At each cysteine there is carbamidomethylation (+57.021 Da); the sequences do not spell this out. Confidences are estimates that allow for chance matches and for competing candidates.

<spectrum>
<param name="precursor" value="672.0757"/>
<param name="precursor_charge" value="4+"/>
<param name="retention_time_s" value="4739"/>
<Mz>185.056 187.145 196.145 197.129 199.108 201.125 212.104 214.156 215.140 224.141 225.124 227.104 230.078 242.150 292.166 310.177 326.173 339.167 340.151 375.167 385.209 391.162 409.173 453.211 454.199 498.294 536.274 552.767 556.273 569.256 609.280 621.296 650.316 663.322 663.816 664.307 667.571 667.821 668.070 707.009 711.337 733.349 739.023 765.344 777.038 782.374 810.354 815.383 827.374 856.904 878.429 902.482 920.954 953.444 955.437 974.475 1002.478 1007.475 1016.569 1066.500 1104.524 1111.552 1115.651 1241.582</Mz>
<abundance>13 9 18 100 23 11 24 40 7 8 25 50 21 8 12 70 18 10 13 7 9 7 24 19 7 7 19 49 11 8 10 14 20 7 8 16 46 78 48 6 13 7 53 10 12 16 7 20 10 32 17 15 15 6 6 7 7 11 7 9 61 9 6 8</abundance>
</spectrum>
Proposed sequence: QIDNPNYKGEWVHPEIDNPEYK
Assignment confidence: confident
Monoisotopic mass: 2684.2507 Da
Precursor mass error: +8.6 ppm
Share of listed intensity explained: 72%
Backbone bonds with an ion: 14 of 21
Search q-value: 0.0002
Source protein: Calreticulin (NEMVEDRAFT_v1g61368, A7RK57)
Protein's organism: Nematostella vectensis
Observed mass: 2684.274 Da
Residues the ladder does not order: Q1-I2, P5-N6, G9-V12, P19-E20, Y21-K22
Annotated peaks: 199.108 internal-PE-CO | 212.104 internal-NP | 214.156 a2 | 224.141 b2-H2O | 225.124 b2-NH3 | 227.104 internal-PE | 230.078 internal-DN | 242.150 b2 | 292.166 y2-H2O | 310.177 y2 | 339.167 b3-H2O | 340.151 b3-NH3 | 375.167 internal-PNY | 453.211 b4-H2O | 454.199 b4-NH3 | 536.274 y4 | 552.767 y9²⁺ | 569.256 internal-PEIDN | 621.296 y10²⁺ | 650.316 y5 | 664.307 b6-H2O | 667.571 precursor-H2O⁴⁺ | 667.821 precursor-NH3⁴⁺ | 668.070 precursor-NH3⁴⁺ iso1 | 739.023 y18³⁺ | 765.344 y6 | 777.038 y19³⁺ | 782.374 b13-H2O²⁺ | 815.383 y20³⁺ | 827.374 b7-H2O | 856.904 y14²⁺ | 878.429 y7 | 920.954 y15²⁺ | 1002.478 y16²⁺ | 1007.475 y8 | 1066.500 b18-H2O²⁺ | 1104.524 y9 | 1241.582 y10

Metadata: This one is from Nematostella vectensis. Three female polyps per tube frozen in liquid nitrogen, lysed in 8 M urea/400 mM ammonium bicarbonate, centrifuged, BCA assay; 10 µg protein analysed by LC-MS/MS on Q Exactive Plus, label-free quantification, technical triplicates. Sample details: material: whole polyps (3 females pooled); strain: North Carolina population; treatment: control (20 °C, normal conditions). Digest: trypsin. Fragmentation method: HCD.